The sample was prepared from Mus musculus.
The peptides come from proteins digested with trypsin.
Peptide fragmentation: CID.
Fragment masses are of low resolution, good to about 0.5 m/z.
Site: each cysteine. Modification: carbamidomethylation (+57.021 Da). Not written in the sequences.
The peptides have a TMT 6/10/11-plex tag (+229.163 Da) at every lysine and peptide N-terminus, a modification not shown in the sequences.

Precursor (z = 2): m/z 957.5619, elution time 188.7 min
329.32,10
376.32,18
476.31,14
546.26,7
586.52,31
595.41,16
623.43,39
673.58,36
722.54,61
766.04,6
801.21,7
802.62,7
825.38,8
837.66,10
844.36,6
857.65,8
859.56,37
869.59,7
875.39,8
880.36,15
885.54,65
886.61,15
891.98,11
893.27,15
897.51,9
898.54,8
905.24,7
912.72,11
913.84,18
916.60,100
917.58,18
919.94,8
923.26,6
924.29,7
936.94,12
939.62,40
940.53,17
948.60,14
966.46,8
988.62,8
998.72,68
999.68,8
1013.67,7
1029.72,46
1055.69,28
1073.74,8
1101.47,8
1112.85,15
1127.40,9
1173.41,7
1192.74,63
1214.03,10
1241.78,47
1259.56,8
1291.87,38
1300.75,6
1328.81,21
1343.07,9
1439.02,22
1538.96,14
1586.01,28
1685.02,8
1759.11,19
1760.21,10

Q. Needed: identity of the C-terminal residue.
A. Lysine, written K.

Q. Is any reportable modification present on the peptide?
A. The answer is no.

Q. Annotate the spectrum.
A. 376.32 (y1) | 586.52 (y3) | 673.58 (y4) | 802.62 (y5) | 859.56 (y6) | 916.60 (y7) | 1029.72 (y8) | 1192.74 (y9) | 1291.87 (y10) | 1439.02 (y11) | 1586.01 (y12) | 329.32 (b1) | 476.31 (b2) | 623.43 (b3) | 722.54 (b4) | 885.54 (b5) | 998.72 (b6) | 1055.69 (b7) | 1112.85 (b8) | 1241.78 (b9) | 1328.81 (b10) | 1538.96 (b12) | 595.41 (a3) | 857.65 (a5) | 1300.75 (a10) | 948.60 (precursor-H2O 2+) | 886.61 (b5 M+1) | 917.58 (y7 M+1) | 999.68 (b6 M+1)

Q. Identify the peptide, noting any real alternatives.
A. {"VFFVYIGGESPLK": 0.99}